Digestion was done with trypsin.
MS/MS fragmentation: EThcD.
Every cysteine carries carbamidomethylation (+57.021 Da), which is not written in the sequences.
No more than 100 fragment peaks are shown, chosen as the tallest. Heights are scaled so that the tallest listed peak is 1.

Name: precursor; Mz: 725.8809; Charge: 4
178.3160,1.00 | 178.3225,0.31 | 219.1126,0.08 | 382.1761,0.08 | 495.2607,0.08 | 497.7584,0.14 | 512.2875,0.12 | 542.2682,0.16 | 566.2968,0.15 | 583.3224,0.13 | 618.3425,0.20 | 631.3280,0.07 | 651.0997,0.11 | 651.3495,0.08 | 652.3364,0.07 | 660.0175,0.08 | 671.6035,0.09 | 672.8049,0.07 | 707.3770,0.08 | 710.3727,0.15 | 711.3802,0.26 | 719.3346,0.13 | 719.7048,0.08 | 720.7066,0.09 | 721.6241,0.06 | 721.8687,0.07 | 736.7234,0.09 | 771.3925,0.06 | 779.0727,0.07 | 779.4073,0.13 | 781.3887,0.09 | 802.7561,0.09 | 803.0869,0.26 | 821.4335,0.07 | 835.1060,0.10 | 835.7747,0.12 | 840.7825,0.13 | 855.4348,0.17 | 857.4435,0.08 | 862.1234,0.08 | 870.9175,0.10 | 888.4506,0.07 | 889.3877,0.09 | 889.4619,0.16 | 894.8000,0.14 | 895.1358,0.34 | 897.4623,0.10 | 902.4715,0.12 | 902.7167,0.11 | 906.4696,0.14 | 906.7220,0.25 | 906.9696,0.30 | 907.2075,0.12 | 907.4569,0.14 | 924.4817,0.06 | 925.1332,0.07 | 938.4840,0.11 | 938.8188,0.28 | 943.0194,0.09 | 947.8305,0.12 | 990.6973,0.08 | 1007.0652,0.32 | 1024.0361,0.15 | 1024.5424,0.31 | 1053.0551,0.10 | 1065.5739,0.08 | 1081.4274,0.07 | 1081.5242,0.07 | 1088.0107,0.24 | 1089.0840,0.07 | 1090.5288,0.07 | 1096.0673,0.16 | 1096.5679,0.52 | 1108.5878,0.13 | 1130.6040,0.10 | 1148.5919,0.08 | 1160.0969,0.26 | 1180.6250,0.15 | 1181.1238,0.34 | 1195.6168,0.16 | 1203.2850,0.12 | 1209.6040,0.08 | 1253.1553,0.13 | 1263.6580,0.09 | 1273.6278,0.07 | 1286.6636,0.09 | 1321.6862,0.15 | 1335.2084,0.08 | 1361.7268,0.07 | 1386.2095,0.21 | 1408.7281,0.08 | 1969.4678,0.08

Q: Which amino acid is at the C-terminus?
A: Lysine, symbol K.

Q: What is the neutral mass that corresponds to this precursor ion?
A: Subtract 1.00728 from the m/z and multiply the result by 4: 2899.494 Da.

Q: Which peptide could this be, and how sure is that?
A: AFYLAQSGRPGPVVVDIPKDMTNPAEK
Certainty: high, 99%

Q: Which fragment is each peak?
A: b2 219.1126, b3 382.1761, b4 495.2607, b9++ 497.7584, c4 512.2875, z5 542.2682, b5 566.2968, c5 583.3224, y20+++ 707.3770, c6-H 710.3727, c6 711.3802, prec-NH3++++ 721.6241, prec-NH3++++ isotope 721.8687, y22+++ 779.0727, y22+++ isotope 779.4073, b7 781.3887, y23+++ 802.7561, y23+++ isotope 803.0869, z24+++ 835.1060, c8 855.4348, z8 889.3877, z25+++ 889.4619, y25+++ 894.8000, y25+++ isotope 895.1358, z17++ 897.4623, c26+++ 924.4817, z26+++ 938.4840, z26+++ isotope 938.8188, c18++ 943.0194, c19++ 1007.0652, z19++ 1024.0361, z19++ isotope 1024.5424, z21++ 1096.0673, c10 1108.5878, b11 1148.5919, z22++ 1160.0969, c22++ 1180.6250, c22++ isotope 1181.1238, z23++ 1195.6168, c25++ 1321.6862, c13 1361.7268, c26++ 1386.2095

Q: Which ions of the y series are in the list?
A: y20, y22, y23 and y25.

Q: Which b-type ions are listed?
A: b2, b3, b4, b5, b7, b9 and b11.